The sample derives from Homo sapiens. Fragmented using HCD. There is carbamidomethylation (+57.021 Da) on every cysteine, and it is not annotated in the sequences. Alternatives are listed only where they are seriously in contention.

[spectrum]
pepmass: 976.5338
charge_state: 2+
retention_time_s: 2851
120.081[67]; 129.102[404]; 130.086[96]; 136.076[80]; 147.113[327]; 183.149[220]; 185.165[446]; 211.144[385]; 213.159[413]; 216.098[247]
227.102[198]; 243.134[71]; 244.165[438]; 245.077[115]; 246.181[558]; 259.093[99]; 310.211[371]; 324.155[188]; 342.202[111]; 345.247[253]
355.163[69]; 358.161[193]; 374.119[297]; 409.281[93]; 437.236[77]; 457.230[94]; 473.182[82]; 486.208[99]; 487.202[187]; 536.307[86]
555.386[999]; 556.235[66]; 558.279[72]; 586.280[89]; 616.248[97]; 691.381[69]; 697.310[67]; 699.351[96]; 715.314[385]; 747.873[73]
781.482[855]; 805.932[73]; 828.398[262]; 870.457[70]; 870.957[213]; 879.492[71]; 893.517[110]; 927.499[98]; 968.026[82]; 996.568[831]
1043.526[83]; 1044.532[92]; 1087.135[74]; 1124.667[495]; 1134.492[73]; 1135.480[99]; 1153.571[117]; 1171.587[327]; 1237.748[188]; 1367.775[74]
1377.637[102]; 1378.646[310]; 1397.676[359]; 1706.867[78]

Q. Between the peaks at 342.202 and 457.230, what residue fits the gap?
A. It works out to 115.028, which fits aspartate (D) (residue mass 115.027).

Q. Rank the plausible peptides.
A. VLEDEELKSQPEPLVVK
Certainty: 0.99

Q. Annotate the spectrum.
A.
y1	147.11
y2	246.18
y3	345.25
y5	555.39
y7	781.48
y9	996.57
y10	1124.67
y11	1237.75
y14++	805.93
y15++	870.46
b2	213.16
b3	342.20
b4	457.23
b6	715.31
b7	828.40
b9	1043.53
b10	1171.59
b12	1397.68
b13++	747.87
y1-H2O	129.10
y1-NH3	130.09
b6-H2O	697.31
b10-H2O	1153.57
a2	185.17
prec-NH3++	968.03
PL-CO internal	183.15
PL internal	211.14
SQ internal	216.10
PE internal	227.10
LE internal	243.13
ED internal	245.08
EE internal	259.09
PLV internal	310.21
PEP internal	324.16
QPE internal	355.16
LED internal	358.16
EDE internal	374.12
PLVV internal	409.28
PEPL internal	437.24
LEDE internal	487.20
PEPLV internal	536.31
b9 iso1	1044.53

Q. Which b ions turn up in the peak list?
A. b2, b3, b4, b6, b7, b9, b10, b12 and b13.

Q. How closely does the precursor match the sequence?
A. The deviation from the calculated m/z of 976.5330 is +0.9 ppm.